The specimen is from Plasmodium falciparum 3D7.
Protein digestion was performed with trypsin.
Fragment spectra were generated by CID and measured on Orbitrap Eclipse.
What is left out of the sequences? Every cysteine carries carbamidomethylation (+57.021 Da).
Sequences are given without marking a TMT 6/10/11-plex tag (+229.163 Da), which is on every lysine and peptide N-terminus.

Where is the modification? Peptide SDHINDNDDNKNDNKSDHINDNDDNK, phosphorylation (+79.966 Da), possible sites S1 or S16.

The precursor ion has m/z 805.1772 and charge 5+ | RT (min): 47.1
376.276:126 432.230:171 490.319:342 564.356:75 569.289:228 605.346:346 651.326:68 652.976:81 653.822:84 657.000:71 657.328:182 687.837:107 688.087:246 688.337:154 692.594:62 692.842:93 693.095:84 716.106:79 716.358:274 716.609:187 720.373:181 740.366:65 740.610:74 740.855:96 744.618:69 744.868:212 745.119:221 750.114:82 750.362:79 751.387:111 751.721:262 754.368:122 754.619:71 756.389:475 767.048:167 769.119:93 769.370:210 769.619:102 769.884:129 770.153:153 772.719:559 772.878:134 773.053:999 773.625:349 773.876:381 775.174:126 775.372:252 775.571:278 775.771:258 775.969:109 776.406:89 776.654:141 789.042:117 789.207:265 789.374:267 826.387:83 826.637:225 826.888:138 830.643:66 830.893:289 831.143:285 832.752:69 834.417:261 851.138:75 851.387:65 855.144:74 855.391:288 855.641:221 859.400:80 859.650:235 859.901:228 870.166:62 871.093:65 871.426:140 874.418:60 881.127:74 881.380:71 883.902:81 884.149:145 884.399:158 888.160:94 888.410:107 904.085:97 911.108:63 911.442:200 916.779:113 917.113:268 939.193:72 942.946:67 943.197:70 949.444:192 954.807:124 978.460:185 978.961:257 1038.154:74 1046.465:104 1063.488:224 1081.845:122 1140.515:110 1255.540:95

S16 bears the modification, and the peptide is SDHINDNDDNKNDNKS[Phospho]DHINDNDDNK. On the basis of b3 at 569.289, b6 at 911.442 and b13++ at 978.460, the site that fits is S16, not S1.

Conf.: firm
What each peak is:
y1	376.276
y2	490.319
y3	605.346
y4	720.373
y5	834.417
y6	949.444
y7	1063.488
b2	432.230
b3	569.289
b6	911.442
b8	1140.515
b9	1255.540
b13++	978.460
y7-NH3	1046.465
b13++ isotope	978.961